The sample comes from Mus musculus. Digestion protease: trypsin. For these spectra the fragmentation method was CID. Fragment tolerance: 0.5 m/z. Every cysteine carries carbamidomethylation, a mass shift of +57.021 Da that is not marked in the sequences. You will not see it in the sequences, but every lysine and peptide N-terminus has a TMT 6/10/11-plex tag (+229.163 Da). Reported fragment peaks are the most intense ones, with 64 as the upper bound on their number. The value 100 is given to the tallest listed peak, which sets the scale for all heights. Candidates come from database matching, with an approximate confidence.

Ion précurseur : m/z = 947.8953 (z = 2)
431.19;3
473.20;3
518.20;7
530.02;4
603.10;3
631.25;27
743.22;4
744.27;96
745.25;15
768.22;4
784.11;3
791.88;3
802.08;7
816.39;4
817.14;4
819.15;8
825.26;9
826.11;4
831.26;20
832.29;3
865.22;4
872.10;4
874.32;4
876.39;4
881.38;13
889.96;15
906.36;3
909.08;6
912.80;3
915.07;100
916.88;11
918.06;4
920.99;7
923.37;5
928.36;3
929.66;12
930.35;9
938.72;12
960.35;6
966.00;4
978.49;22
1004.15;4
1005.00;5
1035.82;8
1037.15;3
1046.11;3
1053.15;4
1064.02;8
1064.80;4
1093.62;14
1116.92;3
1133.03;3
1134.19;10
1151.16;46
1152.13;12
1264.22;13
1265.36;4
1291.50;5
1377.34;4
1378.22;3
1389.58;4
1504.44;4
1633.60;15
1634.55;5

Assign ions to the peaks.
802.08: y(6)
916.88: y(7) +D
1151.16: y(9) +SF
1264.22: y(10) +L
1377.34: y(11) +L
431.19: b(2) +NS
518.20: b(3) +S
631.25: b(4) +L
744.27: b(5) +L
831.26: b(6) +S
978.49: b(7) +F
1093.62: b(8) +D
1389.58: b(10) +S(+79.97)E
1504.44: b(11) +D
1633.60: b(12) +E
784.11: y(6)-18
819.15: y(7)-98
966.00: y(8)-98
1046.11: y(8)-18
1053.15: y(9)-98
1134.19: y(9)-17
960.35: b(7)-18
1291.50: b(10)-98
603.10: a(4)
938.72: parent-18^2
745.25: b(5)+i
832.29: b(6)+i
918.06: y(7)+i
1152.13: y(9)+i
1265.36: y(10)+i
1378.22: y(11)+i
1634.55: b(12)+i

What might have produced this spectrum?
* NSSLLSFDS(+79.97)EDENE, probability 0.99

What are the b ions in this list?
b2, b3, b4, b5, b6, b7, b8, b10, b11 and b12.